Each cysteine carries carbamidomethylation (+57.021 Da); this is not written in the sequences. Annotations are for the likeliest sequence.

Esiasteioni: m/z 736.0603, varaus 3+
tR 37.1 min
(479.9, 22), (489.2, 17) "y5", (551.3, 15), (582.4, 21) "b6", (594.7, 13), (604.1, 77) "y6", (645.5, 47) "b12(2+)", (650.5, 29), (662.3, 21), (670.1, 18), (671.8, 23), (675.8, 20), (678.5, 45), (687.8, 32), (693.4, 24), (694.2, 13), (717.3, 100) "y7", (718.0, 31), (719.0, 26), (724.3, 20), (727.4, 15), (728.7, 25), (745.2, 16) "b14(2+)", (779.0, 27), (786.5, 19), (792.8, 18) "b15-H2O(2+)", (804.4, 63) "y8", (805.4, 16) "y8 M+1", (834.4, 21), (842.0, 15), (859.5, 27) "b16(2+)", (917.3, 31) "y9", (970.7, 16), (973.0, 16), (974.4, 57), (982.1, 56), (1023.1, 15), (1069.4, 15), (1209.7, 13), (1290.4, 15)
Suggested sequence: LGKLIGLYDSNDISLDGPTSK
Match confidence: probable, 90%
Lower-ranked matches: -
Mods: none
Chemical formula: C97H160N24O34
Calculated mass: 2205.1529 Da
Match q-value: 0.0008
Precursor neutral mass: 2205.159 Da
Residues whose order the peaks leave open: L1-G6, L7-D12, G17-K21

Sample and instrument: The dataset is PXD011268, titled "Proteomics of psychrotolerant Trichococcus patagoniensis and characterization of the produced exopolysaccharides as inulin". Sample origin: Trichococcus patagoniensis. Experimental condition: strain: DSM 18806T; material: cells; treatment: growth at 30 °C; extract: French press lysate, in-gel tryptic digest; fraction: gel slice a. Proteolysis was carried out with trypsin. Fragmentation: CID; instrument: LTQ Orbitrap. Expect fragment mass errors of up to 0.5 m/z.